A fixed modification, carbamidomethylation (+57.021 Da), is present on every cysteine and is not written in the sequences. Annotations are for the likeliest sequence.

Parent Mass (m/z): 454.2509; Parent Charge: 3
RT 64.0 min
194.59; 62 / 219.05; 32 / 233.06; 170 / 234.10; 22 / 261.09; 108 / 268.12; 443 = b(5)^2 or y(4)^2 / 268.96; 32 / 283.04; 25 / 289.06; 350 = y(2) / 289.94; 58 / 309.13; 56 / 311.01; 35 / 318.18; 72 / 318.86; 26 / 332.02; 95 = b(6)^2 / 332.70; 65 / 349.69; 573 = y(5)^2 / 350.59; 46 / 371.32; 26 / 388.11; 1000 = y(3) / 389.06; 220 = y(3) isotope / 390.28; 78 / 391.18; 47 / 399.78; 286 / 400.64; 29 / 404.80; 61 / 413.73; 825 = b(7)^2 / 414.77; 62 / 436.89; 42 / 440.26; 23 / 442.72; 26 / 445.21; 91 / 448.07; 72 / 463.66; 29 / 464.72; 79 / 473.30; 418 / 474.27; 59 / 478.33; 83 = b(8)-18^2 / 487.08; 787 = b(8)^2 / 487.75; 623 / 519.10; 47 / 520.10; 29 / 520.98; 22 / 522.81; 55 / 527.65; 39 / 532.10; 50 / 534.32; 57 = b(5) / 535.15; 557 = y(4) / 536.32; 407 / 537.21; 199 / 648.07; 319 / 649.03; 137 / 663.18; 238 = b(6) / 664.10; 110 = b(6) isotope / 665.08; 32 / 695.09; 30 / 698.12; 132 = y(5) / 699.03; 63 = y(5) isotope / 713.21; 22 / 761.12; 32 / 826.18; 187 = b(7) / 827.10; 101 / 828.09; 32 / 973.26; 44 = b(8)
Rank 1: GLHLLEYFVNR (99%)
Modifications: none; Elemental formula: C64H97N17O16; Calculated monoisotopic mass: 1359.7299 Da; Matched intensity: 57%

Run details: The protease used was trypsin. Tandem mass spectra were obtained by CID. Fragment tolerance: 0.5 m/z.